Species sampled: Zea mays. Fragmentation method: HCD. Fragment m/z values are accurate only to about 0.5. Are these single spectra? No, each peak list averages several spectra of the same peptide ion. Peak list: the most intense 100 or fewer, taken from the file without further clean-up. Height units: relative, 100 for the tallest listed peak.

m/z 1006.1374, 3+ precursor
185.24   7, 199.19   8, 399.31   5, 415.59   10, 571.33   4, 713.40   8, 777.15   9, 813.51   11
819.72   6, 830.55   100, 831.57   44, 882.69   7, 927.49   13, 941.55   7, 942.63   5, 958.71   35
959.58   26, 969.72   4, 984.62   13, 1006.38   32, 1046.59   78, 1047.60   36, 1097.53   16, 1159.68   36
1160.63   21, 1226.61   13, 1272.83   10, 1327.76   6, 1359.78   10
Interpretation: TDSHGSAGVDGLETNESSLLSEPELQSTR
How sure: 90%
Next best: none found
Monoisotopic mass: 3015.3905 Da; Intensity explained: 79%
Fragment matches:
830.55 y7
1046.59 y9
831.57 y7 isotope
1047.60 y9 isotope
1159.68 y10
959.58 y8
1160.63 y10 isotope
1097.53 b12
1226.61 b13
927.49 b10
984.62 b11
813.51 y7-NH3
1359.78 y12
1272.83 y11
777.15 b16-H2O++
199.19 b2-H2O
713.40 b8
941.55 y8-H2O